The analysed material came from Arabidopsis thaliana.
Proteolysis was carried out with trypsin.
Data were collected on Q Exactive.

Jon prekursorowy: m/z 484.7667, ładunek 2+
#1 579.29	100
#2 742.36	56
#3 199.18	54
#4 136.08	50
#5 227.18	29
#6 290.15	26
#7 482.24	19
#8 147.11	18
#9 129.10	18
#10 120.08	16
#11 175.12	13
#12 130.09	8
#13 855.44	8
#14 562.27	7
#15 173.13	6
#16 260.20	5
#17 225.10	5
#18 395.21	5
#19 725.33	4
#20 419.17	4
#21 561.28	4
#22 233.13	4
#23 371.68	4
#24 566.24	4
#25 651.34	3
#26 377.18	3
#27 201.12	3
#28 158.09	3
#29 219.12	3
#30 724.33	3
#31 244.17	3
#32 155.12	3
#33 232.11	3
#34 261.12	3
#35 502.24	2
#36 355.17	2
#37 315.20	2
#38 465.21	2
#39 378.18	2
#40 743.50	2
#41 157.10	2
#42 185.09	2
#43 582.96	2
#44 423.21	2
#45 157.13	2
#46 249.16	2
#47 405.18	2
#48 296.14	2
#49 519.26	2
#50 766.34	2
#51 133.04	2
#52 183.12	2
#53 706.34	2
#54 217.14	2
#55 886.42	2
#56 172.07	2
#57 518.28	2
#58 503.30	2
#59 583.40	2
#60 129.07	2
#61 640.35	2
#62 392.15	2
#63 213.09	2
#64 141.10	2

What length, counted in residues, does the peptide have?
A total of 8 residues.

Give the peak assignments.
579.29 (y5), 742.36 (y6), 199.18 (a2), 136.08 (immonium Y), 227.18 (b2), 290.15 (y5^2), 482.24 (y4), 175.12 (y1), 855.44 (y7), 562.27 (y5-17), 395.21 (y3), 725.33 (y6-17), 561.28 (y5-18), 233.13 (int(YP-28)), 371.68 (y6^2), 158.09 (y1-17), 261.12 (int(YP)), 465.21 (y4-17), 378.18 (y3-17), 157.10 (int(PS-28)), 185.09 (int(PS)), 405.18 (int(YPSG))

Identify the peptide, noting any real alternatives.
{"LLYPSGYR": "confident"}

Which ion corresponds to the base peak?
The peak at m/z 579.29 comes from y5, that is, the last 5 residues (PSGYR), charge 1+.